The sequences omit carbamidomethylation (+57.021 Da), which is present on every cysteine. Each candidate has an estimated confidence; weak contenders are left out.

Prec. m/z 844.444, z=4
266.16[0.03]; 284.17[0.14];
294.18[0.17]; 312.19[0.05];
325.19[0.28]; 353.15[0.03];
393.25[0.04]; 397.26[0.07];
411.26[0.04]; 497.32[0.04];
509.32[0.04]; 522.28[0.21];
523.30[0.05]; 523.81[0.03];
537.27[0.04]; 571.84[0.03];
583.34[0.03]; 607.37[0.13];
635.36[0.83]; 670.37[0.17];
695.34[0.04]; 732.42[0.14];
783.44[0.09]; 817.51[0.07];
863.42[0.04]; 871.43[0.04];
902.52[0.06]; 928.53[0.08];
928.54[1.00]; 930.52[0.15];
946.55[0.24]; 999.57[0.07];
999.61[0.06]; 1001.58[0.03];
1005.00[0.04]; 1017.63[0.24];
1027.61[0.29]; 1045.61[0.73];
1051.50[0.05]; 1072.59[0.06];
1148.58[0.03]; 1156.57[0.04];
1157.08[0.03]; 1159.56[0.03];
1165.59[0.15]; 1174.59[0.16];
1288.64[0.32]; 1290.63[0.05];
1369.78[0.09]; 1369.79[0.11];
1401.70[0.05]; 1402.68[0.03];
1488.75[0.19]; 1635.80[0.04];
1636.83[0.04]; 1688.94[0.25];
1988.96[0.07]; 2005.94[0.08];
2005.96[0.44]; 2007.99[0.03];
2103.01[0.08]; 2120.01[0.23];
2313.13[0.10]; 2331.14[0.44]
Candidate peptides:
1. RDIHLPITVPINPDGTFSINEDFLSWIHK: 0.99
Modifications: none
Elemental formula: C156H236N40O44
Calculated mass: 3373.7459 Da
Explained intensity: 79%
Source protein: Vitellogenin 5 precursor (vtg5, A0A8M1N6R0)
Annotated peaks: 928.54 -> b8-H2O, 635.36 -> b5, 1045.61 -> b9, 2005.96 -> y17, 1288.64 -> y10, 1027.61 -> b9-H2O, 325.19 -> internal PIN, 946.55 -> b8, 1017.63 -> a9, 2120.01 -> y18, 522.28 -> b4, 1488.75 -> y12, 670.37 -> y5, 294.18 -> internal PIT-H2O, 1174.59 -> y9, 1165.59 -> b21^2+, 930.52 -> y7, 732.42 -> b6, 284.17 -> y2, 607.37 -> a5, 1369.79 -> b12, 2313.13 -> y20-NH3, 783.44 -> y6, 2103.01 -> y18-NH3, 397.26 -> y3, 1988.96 -> y17-NH3, 1051.50 -> y18-H2O^2+, 1401.70 -> y11, 312.19 -> internal PIT, 1635.80 -> y13, 537.27 -> internal PINPD, 411.26 -> internal PITV, 1156.57 -> y9-H2O, 266.16 -> y2-H2O, 1157.08 -> b21-NH3^2+, 583.34 -> y4, 571.84 -> b10^2+

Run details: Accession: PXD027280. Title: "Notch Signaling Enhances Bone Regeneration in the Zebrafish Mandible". Material from Danio rerio was analysed. Recorded for this sample: material: regenerating mandible tissue. Digestion enzyme: trypsin. The instrument was Q Exactive HF. Fragment peaks have been charge-reduced to 1+ wherever their charge could be determined.